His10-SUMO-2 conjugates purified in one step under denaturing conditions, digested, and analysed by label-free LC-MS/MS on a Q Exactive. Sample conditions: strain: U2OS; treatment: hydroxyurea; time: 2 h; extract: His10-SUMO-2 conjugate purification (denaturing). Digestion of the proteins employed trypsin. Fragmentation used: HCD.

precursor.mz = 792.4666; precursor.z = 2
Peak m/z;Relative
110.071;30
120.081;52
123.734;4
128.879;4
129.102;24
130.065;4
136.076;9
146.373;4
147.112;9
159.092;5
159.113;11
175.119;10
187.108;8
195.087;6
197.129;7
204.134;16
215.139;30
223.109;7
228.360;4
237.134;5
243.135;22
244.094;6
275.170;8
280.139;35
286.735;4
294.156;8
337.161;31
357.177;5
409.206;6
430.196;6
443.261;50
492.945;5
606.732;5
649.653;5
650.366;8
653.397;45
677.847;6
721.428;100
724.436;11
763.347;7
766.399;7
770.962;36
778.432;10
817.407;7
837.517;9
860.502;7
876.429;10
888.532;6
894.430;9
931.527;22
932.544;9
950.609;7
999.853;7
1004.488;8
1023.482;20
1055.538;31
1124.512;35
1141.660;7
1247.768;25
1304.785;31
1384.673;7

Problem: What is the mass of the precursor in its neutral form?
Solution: 1582.919 Da, i.e. (m/z − 1.00728) × 2.

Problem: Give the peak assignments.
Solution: {"110.071": "imm. H", "129.102": "y1-H2O", "147.112": "y1", "187.108": "y2-NH3", "195.087": "int. HG", "204.134": "y2", "275.170": "y3", "280.139": "b2", "337.161": "b3", "443.261": "y5", "653.397": "y7", "721.428": "y15^2+", "724.436": "y8", "837.517": "y9", "860.502": "b8", "931.527": "b9", "950.609": "y10", "1141.660": "b11", "1247.768": "y13", "1304.785": "y14"}

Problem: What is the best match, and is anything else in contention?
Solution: (+43.01)-VHGPLSLLAPLPAAGK
Probability correct: 99%
Next best: none in contention